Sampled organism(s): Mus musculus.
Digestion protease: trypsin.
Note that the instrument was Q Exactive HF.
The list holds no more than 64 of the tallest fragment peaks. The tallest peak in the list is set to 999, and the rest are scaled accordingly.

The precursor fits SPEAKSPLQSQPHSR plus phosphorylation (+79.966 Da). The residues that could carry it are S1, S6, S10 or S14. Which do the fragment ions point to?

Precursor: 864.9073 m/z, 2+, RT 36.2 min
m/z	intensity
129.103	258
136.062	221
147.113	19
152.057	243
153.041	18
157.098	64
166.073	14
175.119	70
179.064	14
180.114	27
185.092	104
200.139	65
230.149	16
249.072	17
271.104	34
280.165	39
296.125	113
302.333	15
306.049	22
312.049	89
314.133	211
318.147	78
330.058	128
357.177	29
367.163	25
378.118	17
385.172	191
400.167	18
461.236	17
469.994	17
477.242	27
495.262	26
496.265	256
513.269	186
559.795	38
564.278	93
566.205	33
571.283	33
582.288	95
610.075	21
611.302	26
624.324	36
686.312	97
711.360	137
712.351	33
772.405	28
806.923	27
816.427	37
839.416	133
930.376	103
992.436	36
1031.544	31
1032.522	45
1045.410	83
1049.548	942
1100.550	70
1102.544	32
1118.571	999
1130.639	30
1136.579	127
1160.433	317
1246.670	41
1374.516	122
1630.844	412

The site turns out to be S6: SPEAKS[Phospho]PLQSQPHSR. A fit to y6+ at 711.360, y7+ at 839.416 and y9+ at 1049.548 is obtained with S6 and not with S10. Take b3+ at 314.133, b4+ at 385.172 and b5+ at 513.269: this evidence fits S6 and not S1. Fits S6, not S14: y4+ at 496.265, y6+ at 711.360 and y9+ at 1049.548.

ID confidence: 99%
Fragment assignments: 1118.571 [y10-H3PO4+]; 1049.548 [y9+]; 496.265 [y4+]; 314.133 [b3+]; 385.172 [b4+]; 513.269 [b5+]; 711.360 [y6+]; 839.416 [y7+]; 296.125 [b3-H2O+]; 185.092 [b2+]; 582.288 [b6-H3PO4+]; 175.119 [y1+]; 200.139 [internal AK]; 157.098 [a2+]; 1032.522 [y9-NH3+]; 1246.670 [y11-H3PO4+]; 559.795 [y10-H3PO4++]; 624.324 [y5+]; 1031.544 [y9-H2O+]; 357.177 [a4+]; 772.405 [y14-H3PO4++]; 495.262 [b5-H2O+]; 367.163 [b4-H2O+]